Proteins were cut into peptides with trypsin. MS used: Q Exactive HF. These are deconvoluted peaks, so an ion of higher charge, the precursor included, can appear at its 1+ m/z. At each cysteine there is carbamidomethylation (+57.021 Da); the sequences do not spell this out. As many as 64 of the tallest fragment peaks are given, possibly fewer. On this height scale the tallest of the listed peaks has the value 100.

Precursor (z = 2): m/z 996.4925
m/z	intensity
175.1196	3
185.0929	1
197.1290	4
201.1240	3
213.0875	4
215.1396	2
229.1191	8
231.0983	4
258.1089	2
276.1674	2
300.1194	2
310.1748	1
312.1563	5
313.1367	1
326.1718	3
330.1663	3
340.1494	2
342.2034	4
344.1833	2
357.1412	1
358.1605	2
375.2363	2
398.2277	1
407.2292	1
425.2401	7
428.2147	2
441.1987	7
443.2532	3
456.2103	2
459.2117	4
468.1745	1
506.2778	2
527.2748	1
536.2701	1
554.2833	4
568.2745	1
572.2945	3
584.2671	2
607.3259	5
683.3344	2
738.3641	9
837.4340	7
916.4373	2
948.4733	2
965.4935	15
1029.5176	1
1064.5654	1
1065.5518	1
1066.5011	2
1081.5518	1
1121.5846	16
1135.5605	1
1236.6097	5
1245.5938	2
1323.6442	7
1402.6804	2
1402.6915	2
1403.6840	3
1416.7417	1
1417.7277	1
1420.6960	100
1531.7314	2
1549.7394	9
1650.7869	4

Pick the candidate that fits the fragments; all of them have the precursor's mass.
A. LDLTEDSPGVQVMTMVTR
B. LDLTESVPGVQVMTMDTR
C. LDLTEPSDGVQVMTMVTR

Which one? C, LDLTEPSDGVQVMTMVTR. In terms of matched b and y ions, the counts are 17 for A, 9 for B and 19 for C.

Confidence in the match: 0.99
Fragment annotation:
- 175.1196: y1
- 185.0929: internal PS
- 197.1290: internal LT-H2O
- 201.1240: a2
- 213.0875: internal TE-H2O
- 215.1396: internal LT
- 229.1191: b2
- 231.0983: internal TE
- 276.1674: y2
- 300.1194: internal PSD
- 312.1563: internal DLT-H2O
- 326.1718: internal LTE-H2O
- 330.1663: internal DLT
- 342.2034: b3
- 344.1833: internal LTE
- 357.1412: internal PSDG
- 375.2363: y3
- 425.2401: b4-H2O
- 443.2532: b4
- 456.2103: internal PSDGV
- 459.2117: internal DLTE
- 506.2778: y4
- 554.2833: b5-H2O
- 572.2945: b5
- 584.2671: internal PSDGVQ
- 607.3259: y5
- 738.3641: y6
- 837.4340: y7
- 948.4733: y8-NH3
- 965.4935: y8
- 1064.5654: y9
- 1121.5846: y10
- 1236.6097: y11
- 1323.6442: y12
- 1402.6804: y13-H2O
- 1420.6960: y13
- 1531.7314: y14-H2O
- 1549.7394: y14
- 1650.7869: y15